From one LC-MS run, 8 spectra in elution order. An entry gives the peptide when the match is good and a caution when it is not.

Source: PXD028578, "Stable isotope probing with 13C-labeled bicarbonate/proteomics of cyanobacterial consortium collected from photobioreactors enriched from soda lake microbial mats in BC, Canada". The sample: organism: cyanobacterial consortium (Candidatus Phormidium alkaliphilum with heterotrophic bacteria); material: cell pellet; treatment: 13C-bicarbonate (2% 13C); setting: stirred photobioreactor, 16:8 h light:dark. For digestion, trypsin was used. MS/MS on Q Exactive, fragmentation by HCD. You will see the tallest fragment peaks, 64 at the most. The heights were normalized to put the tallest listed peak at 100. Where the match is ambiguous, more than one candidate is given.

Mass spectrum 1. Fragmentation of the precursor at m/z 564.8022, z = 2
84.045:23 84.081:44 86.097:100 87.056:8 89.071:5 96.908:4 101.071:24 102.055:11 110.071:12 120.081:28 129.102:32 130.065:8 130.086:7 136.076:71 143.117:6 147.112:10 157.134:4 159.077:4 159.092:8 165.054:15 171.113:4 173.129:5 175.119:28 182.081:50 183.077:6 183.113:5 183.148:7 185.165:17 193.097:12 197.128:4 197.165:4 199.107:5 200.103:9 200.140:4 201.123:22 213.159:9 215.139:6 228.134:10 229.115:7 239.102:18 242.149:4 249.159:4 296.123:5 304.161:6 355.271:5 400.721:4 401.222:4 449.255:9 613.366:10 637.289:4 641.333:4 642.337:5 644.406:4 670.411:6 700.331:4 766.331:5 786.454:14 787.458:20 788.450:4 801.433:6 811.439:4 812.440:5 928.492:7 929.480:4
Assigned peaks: 84.081 -> Imm-K-NH3, 86.097 -> Imm-L/I, 136.076 -> Imm-Y, 182.081 -> y1+, 239.102 -> y2+, 296.123 -> y3+, 355.271 -> b3+, 670.411 -> b6+
ID: KIIVDTYGGY
Assignment confidence: 0.70

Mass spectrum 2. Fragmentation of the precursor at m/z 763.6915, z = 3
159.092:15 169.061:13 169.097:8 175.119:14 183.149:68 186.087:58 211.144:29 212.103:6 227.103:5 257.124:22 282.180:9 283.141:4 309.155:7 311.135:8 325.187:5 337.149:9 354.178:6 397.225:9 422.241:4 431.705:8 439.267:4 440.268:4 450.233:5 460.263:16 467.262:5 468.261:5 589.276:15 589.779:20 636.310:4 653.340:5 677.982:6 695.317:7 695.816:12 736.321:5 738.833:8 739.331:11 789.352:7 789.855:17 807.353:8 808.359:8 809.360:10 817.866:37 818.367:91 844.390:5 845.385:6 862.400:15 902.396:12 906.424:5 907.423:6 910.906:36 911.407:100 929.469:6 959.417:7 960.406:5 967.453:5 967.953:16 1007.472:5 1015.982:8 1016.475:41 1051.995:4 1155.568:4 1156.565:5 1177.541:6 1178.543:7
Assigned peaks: 159.092 -> Imm-W, 169.061 -> b2-NH3+, 169.097 -> internal-AP, 175.119 -> y1+, 183.149 -> internal-PI-CO, 186.087 -> b2+, 211.144 -> internal-PI, 257.124 -> b3+, 282.180 -> internal-API, 283.141 -> internal-NAP, 337.149 -> b4-NH3+, 354.178 -> b4+, 397.225 -> internal-PIW, 431.705 -> y7++, 439.267 -> a5+, 450.233 -> b5-NH3+, 460.263 -> y3+, 467.262 -> b5+, 468.261 -> internal-APIW, 589.276 -> y10++, 589.779 -> y10++ iso1, 636.310 -> b6-NH3+, 653.340 -> b6+, 695.317 -> y12++, 695.816 -> y12++ iso1, 738.833 -> y13++, 739.331 -> y13++ iso1, 789.352 -> y14++, 789.855 -> y14++ iso1, 809.360 -> y15-NH3++, 817.866 -> y15++, 818.367 -> y15++ iso1, 844.390 -> y7-H2O+, 862.400 -> y7+, 902.396 -> y16-NH3++, 910.906 -> y16++, 911.407 -> y16++ iso1, 959.417 -> y8-H2O+, 960.406 -> y8-NH3+, 967.453 -> y17++, 967.953 -> y17++ iso1, 1015.982 -> y18++, 1016.475 -> y18++ iso1, 1177.541 -> y10+, 1178.543 -> y10+ iso1
ID: ANAPIWGTSPDSIDASEDRER at M+2
Assignment confidence: 0.99
Elemental formula: C95H147N29O37 | Calculated monoisotopic mass: 2286.0513 Da | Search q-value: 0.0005

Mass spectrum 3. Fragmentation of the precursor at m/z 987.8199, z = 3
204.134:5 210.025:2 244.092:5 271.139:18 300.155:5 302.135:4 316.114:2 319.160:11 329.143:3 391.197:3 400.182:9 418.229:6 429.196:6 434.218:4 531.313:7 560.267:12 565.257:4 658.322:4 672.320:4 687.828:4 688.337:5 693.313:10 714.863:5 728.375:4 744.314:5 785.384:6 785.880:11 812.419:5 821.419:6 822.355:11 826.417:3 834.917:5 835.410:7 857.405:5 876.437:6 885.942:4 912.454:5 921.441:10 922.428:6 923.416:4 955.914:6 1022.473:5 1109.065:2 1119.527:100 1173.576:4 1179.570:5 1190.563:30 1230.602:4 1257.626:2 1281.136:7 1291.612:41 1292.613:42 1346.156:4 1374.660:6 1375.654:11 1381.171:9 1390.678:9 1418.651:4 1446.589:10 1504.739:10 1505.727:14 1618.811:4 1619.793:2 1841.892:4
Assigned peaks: 271.139 -> b3+, 302.135 -> internal-AET, 329.143 -> internal-QAE, 391.197 -> internal-YLN, 400.182 -> b4+, 687.828 -> y12-NH3++, 728.375 -> b13++, 744.314 -> b7+, 785.384 -> b14++, 785.880 -> b14++ iso1, 826.417 -> b15-NH3++, 834.917 -> b15++, 857.405 -> b8+, 876.437 -> b16-H2O++, 912.454 -> b17-NH3++, 1109.065 -> y19++, 1173.576 -> y10-H2O+, 1179.570 -> b11+, 1230.602 -> y21++, 1281.136 -> y22++, 1292.613 -> y11+, 1374.660 -> y12-NH3+, 1375.654 -> y12-NH3+ iso1, 1381.171 -> y24++, 1505.727 -> y13+, 1618.811 -> y14+
ID: AQAETNEIKGHYLNVTAPTVEEMMKR at M+1
Assignment confidence: 0.85
Elemental formula: C126H206N36O42S2 | Calculated monoisotopic mass: 2959.4532 Da | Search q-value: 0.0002

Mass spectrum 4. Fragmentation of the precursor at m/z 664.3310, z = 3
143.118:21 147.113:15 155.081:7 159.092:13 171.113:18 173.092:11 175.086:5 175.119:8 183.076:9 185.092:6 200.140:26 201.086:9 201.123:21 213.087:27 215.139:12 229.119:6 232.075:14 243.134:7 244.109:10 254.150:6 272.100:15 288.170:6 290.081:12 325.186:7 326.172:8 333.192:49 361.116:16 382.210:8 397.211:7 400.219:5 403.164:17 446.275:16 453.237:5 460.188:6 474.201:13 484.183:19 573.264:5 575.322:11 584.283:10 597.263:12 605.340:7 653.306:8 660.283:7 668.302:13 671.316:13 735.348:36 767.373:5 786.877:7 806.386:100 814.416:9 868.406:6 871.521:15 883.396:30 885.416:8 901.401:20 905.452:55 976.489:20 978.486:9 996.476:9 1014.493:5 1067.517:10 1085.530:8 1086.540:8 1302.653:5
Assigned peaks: 147.113 -> y1+, 159.092 -> Imm-W, 173.092 -> a2+, 183.076 -> b2-H2O+, 201.086 -> b2+, 333.192 -> y2+, 361.116 -> internal-AC[+57.0215]E, 403.164 -> internal-C[+57.0215]EL, 446.275 -> y3+, 474.201 -> internal-AC[+57.0215]EL, 575.322 -> y4+, 735.348 -> y5+, 806.386 -> y6+
ID: EAARWSPELAAAC[+57.0215]ELWK at M+3
Assignment confidence: 0.90
Elemental formula: C89H134N24O26S | Calculated monoisotopic mass: 1986.9622 Da | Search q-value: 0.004

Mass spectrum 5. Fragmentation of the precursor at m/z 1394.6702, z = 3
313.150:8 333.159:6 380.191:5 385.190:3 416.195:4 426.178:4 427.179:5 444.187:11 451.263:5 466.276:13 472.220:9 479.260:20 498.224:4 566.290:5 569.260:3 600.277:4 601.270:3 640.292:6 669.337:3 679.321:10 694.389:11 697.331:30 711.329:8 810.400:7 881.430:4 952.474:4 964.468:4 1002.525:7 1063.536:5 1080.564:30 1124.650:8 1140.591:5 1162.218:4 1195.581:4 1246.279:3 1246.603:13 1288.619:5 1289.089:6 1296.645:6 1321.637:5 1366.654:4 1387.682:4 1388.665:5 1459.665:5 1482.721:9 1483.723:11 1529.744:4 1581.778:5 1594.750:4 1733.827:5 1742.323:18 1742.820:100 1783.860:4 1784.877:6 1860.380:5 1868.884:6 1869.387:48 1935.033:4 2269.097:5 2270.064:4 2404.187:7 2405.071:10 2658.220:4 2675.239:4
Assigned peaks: 313.150 -> internal-SPQ, 380.191 -> internal-PQPG, 416.195 -> a4+, 426.178 -> b4-H2O+, 427.179 -> internal-PAEE, 444.187 -> b4+, 466.276 -> y3+, 479.260 -> internal-PQPGV, 669.337 -> a7+, 679.321 -> b7-H2O+, 694.389 -> y5+, 697.331 -> b7+, 1063.536 -> y9-NH3+, 1080.564 -> y9+, 1195.581 -> y10+, 1296.645 -> y11+, 1482.721 -> y12+, 1483.723 -> y12+ iso1, 1581.778 -> y13+, 1733.827 -> y33-NH3++, 1742.323 -> y33++, 1742.820 -> y33++ iso1, 1783.860 -> y15+, 1784.877 -> y15+ iso1, 1860.380 -> y36-NH3++, 1868.884 -> y36++, 1869.387 -> y36++ iso1
ID: MSPQPGVPAEEAAAAVAAESSTGTWTTVWTDGLTDLDRYK at M+2
Assignment confidence: 0.90
Elemental formula: C182H279N47O64S | Calculated monoisotopic mass: 4178.9743 Da | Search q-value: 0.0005

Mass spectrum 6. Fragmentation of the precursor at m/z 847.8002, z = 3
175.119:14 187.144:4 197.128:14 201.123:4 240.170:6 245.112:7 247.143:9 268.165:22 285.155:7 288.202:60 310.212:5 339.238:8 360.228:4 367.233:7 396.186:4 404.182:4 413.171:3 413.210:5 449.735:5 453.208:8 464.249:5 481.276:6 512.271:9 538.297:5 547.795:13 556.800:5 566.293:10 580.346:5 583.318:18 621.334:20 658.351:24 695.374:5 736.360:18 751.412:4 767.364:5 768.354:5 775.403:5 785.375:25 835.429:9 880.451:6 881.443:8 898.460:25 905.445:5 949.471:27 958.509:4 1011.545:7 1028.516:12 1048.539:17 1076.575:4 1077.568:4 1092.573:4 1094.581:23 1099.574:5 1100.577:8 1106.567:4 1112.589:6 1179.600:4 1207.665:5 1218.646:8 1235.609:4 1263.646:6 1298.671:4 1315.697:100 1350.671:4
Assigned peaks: 175.119 -> y1+, 201.123 -> internal-IS, 268.165 -> internal-IPG, 285.155 -> b3+, 288.202 -> y2+, 367.233 -> internal-PGLV, 396.186 -> b4-NH3+, 413.210 -> b4+, 453.208 -> b5-NH3+, 481.276 -> internal-PGLVN, 566.293 -> b6-NH3+, 580.346 -> internal-PGLVNV, 583.318 -> b6+, 621.334 -> y5+, 658.351 -> y12++, 736.360 -> y6+, 767.364 -> b8-H2O+, 768.354 -> b8-NH3+, 785.375 -> b8+, 835.429 -> y7+, 880.451 -> b9-H2O+, 898.460 -> b9+, 949.471 -> y8+, 1011.545 -> b10+, 1048.539 -> y9+, 1094.581 -> b11-H2O+, 1112.589 -> b11+, 1207.665 -> b12-H2O+, 1218.646 -> y11+, 1298.671 -> y12-NH3+, 1315.697 -> y12+
ID: QGVQGISDIITIPGLVNVDFADIR at M+1
Assignment confidence: 0.99
Elemental formula: C113H186N30O36 | Calculated monoisotopic mass: 2539.3646 Da | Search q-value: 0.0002

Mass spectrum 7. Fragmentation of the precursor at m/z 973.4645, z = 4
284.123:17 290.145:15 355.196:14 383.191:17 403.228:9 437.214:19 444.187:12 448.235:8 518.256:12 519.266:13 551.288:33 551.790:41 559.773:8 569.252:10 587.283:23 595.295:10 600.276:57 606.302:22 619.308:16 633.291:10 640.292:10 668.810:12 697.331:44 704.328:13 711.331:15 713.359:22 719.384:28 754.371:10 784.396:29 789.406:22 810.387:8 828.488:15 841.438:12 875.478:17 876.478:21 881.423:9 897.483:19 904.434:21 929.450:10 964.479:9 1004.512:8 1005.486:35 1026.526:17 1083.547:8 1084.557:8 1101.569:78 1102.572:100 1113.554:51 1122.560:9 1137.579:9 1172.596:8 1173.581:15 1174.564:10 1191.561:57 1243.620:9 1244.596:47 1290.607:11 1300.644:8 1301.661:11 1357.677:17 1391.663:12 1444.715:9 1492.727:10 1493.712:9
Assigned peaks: 290.145 -> y2+, 403.228 -> y3+, 444.187 -> b4+, 518.256 -> y4+, 569.252 -> internal-PAEEAA, 587.283 -> y10-H2O++, 619.308 -> y5+, 697.331 -> b7+, 789.406 -> y7+, 881.423 -> y15-H2O++, 904.434 -> y8+, 1005.486 -> y9+, 1191.561 -> y10+, 1290.607 -> y11+, 1391.663 -> y12+, 1492.727 -> y13+
ID: MSPQPGVPAEEAAAAVAAESSTGTWTTVWTDGLTDLDR at M+2
Assignment confidence: 0.90
Elemental formula: C167H258N44O61S | Calculated monoisotopic mass: 3887.8160 Da | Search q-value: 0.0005

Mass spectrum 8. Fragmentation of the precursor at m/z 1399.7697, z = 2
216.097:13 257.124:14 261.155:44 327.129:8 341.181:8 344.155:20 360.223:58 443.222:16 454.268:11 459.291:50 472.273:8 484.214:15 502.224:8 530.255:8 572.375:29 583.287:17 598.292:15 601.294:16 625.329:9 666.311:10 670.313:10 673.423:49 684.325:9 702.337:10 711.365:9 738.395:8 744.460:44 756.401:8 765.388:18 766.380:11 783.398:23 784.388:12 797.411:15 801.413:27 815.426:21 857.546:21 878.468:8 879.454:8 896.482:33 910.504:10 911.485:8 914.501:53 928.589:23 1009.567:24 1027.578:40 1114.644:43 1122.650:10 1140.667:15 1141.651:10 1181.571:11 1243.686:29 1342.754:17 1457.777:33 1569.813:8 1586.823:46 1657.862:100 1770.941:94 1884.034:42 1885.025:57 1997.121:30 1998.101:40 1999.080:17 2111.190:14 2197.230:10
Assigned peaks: 216.097 -> internal-SQ, 257.124 -> internal-QQ, 261.155 -> y2+, 344.155 -> internal-SQQ, 360.223 -> y3+, 443.222 -> b4+, 459.291 -> y4+, 530.255 -> b5+, 572.375 -> y5+, 583.287 -> b6-H2O+, 601.294 -> b6+, 670.313 -> b7-H2O+, 673.423 -> y6+, 744.460 -> y7+, 783.398 -> b8-H2O+, 784.388 -> b8-NH3+, 801.413 -> b8+, 857.546 -> y8+, 896.482 -> b9-H2O+, 928.589 -> y9+, 1009.567 -> b10-H2O+, 1027.578 -> b10+, 1114.644 -> y11+, 1122.650 -> b11-H2O+, 1140.667 -> b11+, 1243.686 -> y12+, 1342.754 -> y13+, 1457.777 -> y14+, 1586.823 -> y15+, 1657.862 -> y16+, 1770.941 -> y17+, 1884.034 -> y18+, 1885.025 -> y18+ iso1, 1997.121 -> y19+, 2197.230 -> y21+
ID: VSQQSASLLIIAEDVEGEALATLVVNK at M+1
Assignment confidence: 0.99
Elemental formula: C122H209N31O43 | Calculated monoisotopic mass: 2796.5121 Da | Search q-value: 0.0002